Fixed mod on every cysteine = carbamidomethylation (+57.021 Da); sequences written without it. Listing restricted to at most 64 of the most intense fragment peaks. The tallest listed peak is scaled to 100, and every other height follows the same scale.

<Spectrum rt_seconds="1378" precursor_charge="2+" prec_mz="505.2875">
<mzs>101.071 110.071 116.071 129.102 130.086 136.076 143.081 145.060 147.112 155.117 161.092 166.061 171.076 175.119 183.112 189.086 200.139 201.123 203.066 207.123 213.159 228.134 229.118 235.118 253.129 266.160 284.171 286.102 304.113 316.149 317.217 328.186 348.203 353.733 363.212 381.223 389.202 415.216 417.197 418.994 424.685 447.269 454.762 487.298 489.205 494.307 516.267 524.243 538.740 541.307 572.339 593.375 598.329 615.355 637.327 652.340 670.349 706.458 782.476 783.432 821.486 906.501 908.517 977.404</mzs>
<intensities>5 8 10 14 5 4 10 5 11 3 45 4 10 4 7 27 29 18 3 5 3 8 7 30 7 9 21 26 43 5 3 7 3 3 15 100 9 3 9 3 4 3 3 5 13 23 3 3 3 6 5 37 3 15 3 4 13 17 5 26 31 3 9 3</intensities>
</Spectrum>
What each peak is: 147.11 -> y1 +K | 284.17 -> y2 +H | 381.22 -> y3 +P | 494.31 -> y4 +L | 593.38 -> y5 +V | 706.46 -> y6 +I | 353.73 -> y6²⁺ | 821.49 -> y7 +D | 908.52 -> y8 +S | 454.76 -> y8²⁺ | 189.09 -> b2 +TS | 304.11 -> b3 +D | 417.20 -> b4 +I | 516.27 -> b5 +V | 129.10 -> y1-H2O | 130.09 -> y1-NH3 | 266.16 -> y2-H2O | 363.21 -> y3-H2O | 171.08 -> b2-H2O | 286.10 -> b3-H2O | 161.09 -> a2 | 389.20 -> a4 | 201.12 -> internal DI-CO | 203.07 -> internal SD | 207.12 -> internal PH-CO | 213.16 -> internal IV | 229.12 -> internal DI | 235.12 -> internal PH | 316.15 -> internal SDI | 328.19 -> internal DIV | 348.20 -> internal LPH | 415.22 -> internal SDIV | 447.27 -> internal VLPH | 110.07 -> immonium H
Proposed peptide: TSDIVLPHK (confidence 99%)
PTMs: none
Intensity explained: 73%
Bonds covered: 8 of 8
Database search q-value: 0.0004
Precursor neutral mass: 1008.560 Da

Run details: Sample species: Actinia fragacea. Sample details: extract: SDT buffer protein extract, trypsin digest. The peptides come from proteins digested with trypsin. The mass spectrometer was Q Exactive HF.